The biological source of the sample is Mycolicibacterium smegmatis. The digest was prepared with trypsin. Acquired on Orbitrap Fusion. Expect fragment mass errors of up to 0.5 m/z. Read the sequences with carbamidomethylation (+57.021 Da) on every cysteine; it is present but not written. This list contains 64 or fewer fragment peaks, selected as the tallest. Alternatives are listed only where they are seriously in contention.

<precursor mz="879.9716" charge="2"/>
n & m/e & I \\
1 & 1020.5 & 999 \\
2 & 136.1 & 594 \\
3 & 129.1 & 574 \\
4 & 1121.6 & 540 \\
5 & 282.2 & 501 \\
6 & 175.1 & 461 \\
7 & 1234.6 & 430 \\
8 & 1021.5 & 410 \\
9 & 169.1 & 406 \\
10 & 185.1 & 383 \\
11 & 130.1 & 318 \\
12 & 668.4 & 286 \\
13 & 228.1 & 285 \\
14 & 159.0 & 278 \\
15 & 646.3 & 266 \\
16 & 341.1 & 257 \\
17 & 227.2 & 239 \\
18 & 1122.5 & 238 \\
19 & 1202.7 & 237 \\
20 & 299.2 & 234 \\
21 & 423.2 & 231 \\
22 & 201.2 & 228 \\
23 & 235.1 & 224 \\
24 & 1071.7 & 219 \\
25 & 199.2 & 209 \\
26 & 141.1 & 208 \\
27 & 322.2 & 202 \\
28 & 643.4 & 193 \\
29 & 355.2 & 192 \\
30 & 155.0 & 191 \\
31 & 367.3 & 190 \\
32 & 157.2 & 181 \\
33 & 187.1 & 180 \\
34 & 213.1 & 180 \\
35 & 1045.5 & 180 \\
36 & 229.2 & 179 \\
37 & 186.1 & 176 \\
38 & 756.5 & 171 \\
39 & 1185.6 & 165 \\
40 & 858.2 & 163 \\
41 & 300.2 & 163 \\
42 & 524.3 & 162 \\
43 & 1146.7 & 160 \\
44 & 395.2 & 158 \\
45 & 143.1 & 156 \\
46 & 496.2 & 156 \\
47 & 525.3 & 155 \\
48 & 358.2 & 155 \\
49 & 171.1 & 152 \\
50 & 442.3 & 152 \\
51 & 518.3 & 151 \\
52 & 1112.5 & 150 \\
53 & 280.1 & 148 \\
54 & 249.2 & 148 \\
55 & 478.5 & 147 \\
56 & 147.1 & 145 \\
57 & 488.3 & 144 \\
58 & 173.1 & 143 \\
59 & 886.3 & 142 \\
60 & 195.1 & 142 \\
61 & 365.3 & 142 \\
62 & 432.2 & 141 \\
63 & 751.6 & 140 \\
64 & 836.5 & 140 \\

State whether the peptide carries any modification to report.
None.

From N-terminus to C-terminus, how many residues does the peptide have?
Peptide length = 15 residues.

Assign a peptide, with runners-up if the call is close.
DKPALLTPGMWVQFR - 98%

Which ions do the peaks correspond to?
[(159.0, "imm(W)"), (175.1, "y1"), (227.2, "b2-NH3"), (322.2, "y2"), (341.1, "b3"), (395.2, "b4-NH3"), (432.2, "y3-H2O"), (525.3, "b5"), (836.5, "b8"), (1020.5, "y8"), (1021.5, "y8 13C"), (1121.6, "y9"), (1122.5, "y9 13C"), (1234.6, "y10")]

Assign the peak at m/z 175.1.
m/z 175.1 represents y1, namely the last residue (R), charge 1+.

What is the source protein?
Allophanate hydrolase subunit 1 (MSMEI_0425, I7G1U4), residues 193 to 207.